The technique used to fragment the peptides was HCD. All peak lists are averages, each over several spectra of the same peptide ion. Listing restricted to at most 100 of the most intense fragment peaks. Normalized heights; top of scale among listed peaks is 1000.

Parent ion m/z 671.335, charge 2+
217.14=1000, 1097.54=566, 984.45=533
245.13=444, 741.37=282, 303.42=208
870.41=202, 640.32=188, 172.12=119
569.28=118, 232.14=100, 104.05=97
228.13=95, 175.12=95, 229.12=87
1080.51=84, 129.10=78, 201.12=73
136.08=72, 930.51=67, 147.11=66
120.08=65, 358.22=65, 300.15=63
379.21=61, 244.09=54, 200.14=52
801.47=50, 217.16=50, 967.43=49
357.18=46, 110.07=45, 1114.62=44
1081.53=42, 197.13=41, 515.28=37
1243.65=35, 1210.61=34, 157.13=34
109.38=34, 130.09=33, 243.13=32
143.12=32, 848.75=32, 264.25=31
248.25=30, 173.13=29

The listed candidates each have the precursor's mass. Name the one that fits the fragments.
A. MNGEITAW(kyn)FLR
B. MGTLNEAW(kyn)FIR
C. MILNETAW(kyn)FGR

C - MILNETAW(kyn)FGR. b and y ions with a match: 2 for A, 2 for B and 12 for C.

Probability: 99%
Peaks accounted for:
  104.05 M immonium
  120.08 F immonium
  175.12 y1
  200.14 internal LN-CO
  217.14 a2
  228.13 internal LN
  232.14 y2
  244.09 internal NE
  245.13 b2
  357.18 internal LNE
  358.22 b3
  379.21 y3
  569.28 y4
  640.32 y5
  741.37 y6
  870.41 y7
  967.43 y8-NH3
  984.45 y8
  1080.51 y9-NH3
  1097.54 y9
  1210.61 y10